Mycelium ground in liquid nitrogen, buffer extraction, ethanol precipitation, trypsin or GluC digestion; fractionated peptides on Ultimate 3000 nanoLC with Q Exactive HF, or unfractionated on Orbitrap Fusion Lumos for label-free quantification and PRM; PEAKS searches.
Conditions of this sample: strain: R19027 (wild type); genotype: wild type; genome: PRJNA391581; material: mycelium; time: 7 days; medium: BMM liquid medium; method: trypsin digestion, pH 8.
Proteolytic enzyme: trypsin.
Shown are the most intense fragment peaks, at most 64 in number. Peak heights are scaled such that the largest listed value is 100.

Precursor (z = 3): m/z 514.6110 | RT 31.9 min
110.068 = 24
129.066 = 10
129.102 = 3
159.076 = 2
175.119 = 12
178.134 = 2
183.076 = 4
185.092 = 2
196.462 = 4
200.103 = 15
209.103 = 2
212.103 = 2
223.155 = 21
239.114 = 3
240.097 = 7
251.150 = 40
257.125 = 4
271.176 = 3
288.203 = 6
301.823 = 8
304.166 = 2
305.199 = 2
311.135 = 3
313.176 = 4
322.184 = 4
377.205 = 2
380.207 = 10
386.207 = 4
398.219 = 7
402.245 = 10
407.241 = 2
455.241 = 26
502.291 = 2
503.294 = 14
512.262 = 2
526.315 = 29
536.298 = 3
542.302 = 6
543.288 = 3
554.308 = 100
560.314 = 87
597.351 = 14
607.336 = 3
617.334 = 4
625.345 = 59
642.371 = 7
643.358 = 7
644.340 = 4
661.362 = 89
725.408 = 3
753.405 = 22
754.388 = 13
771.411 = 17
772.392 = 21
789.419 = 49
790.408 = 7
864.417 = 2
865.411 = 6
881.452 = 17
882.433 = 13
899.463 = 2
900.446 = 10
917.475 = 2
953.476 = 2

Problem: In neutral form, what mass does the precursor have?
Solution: Taking the proton mass 1.00728 off the m/z and then multiplying by 3 gives 1540.811 Da.

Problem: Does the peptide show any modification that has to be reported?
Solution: No, none to report.

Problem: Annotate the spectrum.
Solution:
| m/z | ion |
|---|---|
| 175.12 | y1 +R |
| 288.20 | y2 +I |
| 402.25 | y3 +N |
| 503.29 | y4 +T |
| 560.31 | y5 +G |
| 661.36 | y6 +T |
| 789.42 | y7 +Q |
| 917.48 | y8 +Q |
| 251.15 | b2 +HL |
| 398.22 | b3 +F |
| 455.24 | b4 +G |
| 554.31 | b5 +V |
| 625.35 | b6 +A |
| 313.18 | b6++ |
| 753.41 | b7 +Q |
| 377.21 | b7++ |
| 881.45 | b8 +Q |
| 271.18 | y2-NH3 |
| 542.30 | y5-H2O |
| 543.29 | y5-NH3 |
| 643.36 | y6-H2O |
| 644.34 | y6-NH3 |
| 322.18 | y6-H2O++ |
| 771.41 | y7-H2O |
| 772.39 | y7-NH3 |
| 386.21 | y7-H2O++ |
| 899.46 | y8-H2O |
| 900.45 | y8-NH3 |
| 380.21 | b3-H2O |
| 536.30 | b5-H2O |
| 607.34 | b6-H2O |
| 223.16 | a2 |
| 526.32 | a5 |
| 597.35 | a6 |
| 725.41 | a7 |
| 159.08 | int TG |
| 200.10 | int AQ |
| 257.13 | int QQ |
| 304.17 | int FGV |

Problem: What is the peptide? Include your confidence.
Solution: HLFGVAQQTGTNIR
Estimated confidence: firm